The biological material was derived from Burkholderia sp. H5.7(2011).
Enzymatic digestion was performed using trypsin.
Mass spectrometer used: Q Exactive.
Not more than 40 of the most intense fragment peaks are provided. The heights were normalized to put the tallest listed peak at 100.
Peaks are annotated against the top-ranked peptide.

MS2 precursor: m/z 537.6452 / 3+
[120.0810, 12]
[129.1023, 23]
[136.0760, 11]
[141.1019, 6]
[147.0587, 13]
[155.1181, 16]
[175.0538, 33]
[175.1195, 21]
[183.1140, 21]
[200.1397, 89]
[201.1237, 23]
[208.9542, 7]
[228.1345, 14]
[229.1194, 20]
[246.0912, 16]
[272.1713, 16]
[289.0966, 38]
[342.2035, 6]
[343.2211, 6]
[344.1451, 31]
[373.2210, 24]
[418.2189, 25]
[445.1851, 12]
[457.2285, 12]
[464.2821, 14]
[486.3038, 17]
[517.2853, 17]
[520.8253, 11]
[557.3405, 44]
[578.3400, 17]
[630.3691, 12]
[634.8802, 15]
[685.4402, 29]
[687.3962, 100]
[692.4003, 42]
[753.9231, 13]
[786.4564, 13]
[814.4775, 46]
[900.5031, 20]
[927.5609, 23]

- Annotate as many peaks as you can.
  {"175.1195": "y1", "272.1713": "y2", "373.2210": "y3", "486.3038": "y4", "557.3405": "y5", "685.4402": "y6", "343.2211": "y6++", "814.4775": "y7", "927.5609": "y8", "464.2821": "y8++", "520.8253": "y9++", "578.3400": "y10++", "634.8802": "y11++", "692.4003": "y12++", "228.1345": "b2", "200.1397": "a2", "201.1237": "internal ID-CO", "229.1194": "internal ID", "342.2035": "internal IDL", "344.1451": "internal DLD", "457.2285": "internal IDLD"}

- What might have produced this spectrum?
  NIDLDLLEKAITPR [confident]

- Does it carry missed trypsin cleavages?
  Count: 1. Location: after K9.

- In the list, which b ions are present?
  b2.

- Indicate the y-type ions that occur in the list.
  y1, y2, y3, y4, y5, y6, y7, y8, y9, y10, y11 and y12.

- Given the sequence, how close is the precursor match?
  The mass error is +6.1 ppm, as the calculated m/z is 537.6419.